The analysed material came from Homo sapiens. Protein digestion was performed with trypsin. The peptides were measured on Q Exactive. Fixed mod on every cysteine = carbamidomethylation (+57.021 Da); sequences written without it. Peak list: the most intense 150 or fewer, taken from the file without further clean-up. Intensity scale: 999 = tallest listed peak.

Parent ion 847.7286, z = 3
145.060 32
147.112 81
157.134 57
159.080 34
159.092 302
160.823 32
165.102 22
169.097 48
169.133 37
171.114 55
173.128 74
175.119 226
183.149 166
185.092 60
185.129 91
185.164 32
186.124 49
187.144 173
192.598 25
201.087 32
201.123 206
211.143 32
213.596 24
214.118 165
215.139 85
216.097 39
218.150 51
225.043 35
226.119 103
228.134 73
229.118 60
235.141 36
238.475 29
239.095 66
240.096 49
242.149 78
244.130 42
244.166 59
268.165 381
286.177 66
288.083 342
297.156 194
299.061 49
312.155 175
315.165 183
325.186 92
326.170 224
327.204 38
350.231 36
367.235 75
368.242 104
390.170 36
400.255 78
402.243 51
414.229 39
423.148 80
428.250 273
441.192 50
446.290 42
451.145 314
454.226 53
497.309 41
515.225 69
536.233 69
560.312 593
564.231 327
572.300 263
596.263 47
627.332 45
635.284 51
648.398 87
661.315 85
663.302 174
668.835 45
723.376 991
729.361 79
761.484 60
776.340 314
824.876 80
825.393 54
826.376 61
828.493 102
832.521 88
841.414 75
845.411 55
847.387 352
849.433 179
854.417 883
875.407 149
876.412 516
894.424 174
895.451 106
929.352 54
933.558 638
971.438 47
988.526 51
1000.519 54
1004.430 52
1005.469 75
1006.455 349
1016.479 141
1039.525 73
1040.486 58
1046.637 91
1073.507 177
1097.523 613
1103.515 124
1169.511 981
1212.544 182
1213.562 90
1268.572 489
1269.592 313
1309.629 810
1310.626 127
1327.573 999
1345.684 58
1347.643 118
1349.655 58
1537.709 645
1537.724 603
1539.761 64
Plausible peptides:
* DGDYIVNVQPIDDGWMYGTVQR 99%
Mods: none; Molecular formula: C112H165N29O37S; Monoisotopic mass: 2540.1642 Da; Precursor error: -0.1 ppm; Intensity explained: 40%; Backbone bonds with an ion: 16 of 21; Order not shown by the fragments: G2-D3, N7-V8, P10-I11, G18-T19, V20-Q21
Explained peaks: 145.060 a2, 159.092 W immonium, 175.119 y1, 288.083 b3, 325.186 int VQP, 326.170 int PID, 327.204 int IVN, 402.243 y3, 423.148 a4, 451.145 b4, 454.226 int QPID, 536.233 a5, 560.312 y5, 564.231 b5, 663.302 b6, 723.376 y6, 824.876 y14-NH3++, 854.417 y7, 876.412 b8, 1040.486 y8, 1097.523 y9, 1212.544 y10, 1213.562 y21++, 1327.573 y11, 1537.709 y13